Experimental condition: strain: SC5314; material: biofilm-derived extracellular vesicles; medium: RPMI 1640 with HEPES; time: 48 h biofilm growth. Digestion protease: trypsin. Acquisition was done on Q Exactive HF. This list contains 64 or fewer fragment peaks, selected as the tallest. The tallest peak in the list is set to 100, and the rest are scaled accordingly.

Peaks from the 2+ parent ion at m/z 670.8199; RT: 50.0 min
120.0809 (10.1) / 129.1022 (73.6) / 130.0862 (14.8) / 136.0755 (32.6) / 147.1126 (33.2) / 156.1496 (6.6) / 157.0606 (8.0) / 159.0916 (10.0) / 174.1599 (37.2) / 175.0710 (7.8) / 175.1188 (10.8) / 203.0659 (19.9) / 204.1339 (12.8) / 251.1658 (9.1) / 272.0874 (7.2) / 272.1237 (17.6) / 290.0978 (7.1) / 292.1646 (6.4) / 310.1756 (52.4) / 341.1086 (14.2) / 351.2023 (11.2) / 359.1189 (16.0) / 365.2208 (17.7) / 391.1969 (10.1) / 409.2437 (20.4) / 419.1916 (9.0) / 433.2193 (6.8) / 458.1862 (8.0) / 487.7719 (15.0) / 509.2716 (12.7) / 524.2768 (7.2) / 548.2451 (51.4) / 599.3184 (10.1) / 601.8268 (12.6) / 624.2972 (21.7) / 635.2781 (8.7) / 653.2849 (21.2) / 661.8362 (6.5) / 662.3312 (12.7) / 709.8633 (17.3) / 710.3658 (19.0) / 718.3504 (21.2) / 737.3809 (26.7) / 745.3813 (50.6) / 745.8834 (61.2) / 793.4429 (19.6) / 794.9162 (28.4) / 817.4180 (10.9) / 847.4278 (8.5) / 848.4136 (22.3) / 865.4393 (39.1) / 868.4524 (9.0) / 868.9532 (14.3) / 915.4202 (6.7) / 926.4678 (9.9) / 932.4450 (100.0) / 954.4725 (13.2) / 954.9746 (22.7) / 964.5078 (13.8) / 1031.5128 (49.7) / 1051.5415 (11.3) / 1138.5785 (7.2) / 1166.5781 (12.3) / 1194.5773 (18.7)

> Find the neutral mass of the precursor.
(m/z − 1.00728) × 2 = 1339.625 Da.

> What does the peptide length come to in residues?
Residue count: 13.

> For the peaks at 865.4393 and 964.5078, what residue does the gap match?
The residue matching the gap of 99.0685 is valine (V), residue mass 99.0684.

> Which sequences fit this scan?
SDSSVQLN(deam)SAFGK
Confidence in the match: firm, 99%

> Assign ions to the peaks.
- F immonium, 120.0809
- y1-H2O, 129.1022
- y1-NH3, 130.0862
- y1, 147.1126
- a2, 175.0710
- b2, 203.0659
- y2, 204.1339
- b3-H2O, 272.0874
- b3, 290.0978
- y3, 351.2023
- b4-H2O, 359.1189
- y8++, 433.2193
- b5-H2O, 458.1862
- y5, 509.2716
- y6, 624.2972
- y7, 737.3809
- y8-H2O, 847.4278
- y8-NH3, 848.4136
- y8, 865.4393
- y9, 964.5078
- y10, 1051.5415
- y11, 1138.5785

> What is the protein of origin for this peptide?
Cell wall protein RBT1 (RBT1, Q59TP1), residues 110 to 122.